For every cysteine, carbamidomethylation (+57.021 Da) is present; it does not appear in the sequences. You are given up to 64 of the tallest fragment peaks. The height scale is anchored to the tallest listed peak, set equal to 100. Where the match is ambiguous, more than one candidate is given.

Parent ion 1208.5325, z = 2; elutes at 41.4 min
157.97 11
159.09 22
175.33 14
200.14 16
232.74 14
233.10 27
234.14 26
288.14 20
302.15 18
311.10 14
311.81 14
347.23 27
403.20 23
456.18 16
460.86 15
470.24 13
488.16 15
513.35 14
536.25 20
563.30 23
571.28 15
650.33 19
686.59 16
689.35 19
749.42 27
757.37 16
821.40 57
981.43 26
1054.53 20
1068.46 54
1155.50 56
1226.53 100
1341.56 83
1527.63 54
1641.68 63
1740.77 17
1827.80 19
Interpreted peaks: 234.14 -> y2 | 347.23 -> y3 | 563.30 -> y5 | 650.33 -> y6 | 821.40 -> y8 | 981.43 -> y9 | 1068.46 -> y10 | 1155.50 -> y11 | 1226.53 -> y12 | 1341.56 -> y13 | 1527.63 -> y14 | 1641.68 -> y15 | 1827.80 -> y17 | 302.15 -> b3 | 403.20 -> b4 | 571.28 -> b5-H2O | 757.37 -> b7-H2O | 233.10 -> internal-MT | 288.14 -> internal-TW | 159.09 -> imm. W
Top candidate: GLMTWSVNWDASSCGNSSELSK - very high
Bond coverage: 15 of 21
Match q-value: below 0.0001
Measured neutral mass: 2415.050 Da

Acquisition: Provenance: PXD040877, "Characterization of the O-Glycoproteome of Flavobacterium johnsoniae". Sample species: Flavobacterium johnsoniae UW101. Digested with trypsin. The mass spectrometer was Orbitrap Fusion Lumos.